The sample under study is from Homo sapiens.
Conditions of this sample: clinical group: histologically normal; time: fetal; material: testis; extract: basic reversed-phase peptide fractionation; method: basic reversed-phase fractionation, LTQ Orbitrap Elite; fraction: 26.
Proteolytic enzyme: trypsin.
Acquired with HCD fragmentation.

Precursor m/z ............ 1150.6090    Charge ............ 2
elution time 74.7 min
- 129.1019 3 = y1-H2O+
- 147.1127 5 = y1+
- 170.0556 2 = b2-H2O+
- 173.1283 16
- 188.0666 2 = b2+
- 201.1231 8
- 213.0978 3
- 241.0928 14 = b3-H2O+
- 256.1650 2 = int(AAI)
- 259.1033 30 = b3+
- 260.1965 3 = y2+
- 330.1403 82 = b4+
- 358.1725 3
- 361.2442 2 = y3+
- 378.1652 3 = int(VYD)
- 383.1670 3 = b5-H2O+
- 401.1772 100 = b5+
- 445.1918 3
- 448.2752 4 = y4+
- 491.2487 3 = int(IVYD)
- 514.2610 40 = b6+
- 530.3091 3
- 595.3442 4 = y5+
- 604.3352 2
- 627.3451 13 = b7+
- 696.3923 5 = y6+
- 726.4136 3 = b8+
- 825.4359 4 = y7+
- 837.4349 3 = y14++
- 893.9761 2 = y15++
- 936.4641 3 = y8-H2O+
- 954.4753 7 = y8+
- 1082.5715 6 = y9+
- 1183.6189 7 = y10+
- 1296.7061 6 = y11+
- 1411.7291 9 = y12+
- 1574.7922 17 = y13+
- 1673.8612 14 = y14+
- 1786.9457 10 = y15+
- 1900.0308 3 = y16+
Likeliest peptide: (+43.01)-GSAAAIIVYDITKEETFSTLK (almost certain)
Theoretical neutral mass: 2299.1947 Da; Precursor mass error: +3.8 ppm; Bonds covered: 19 of 20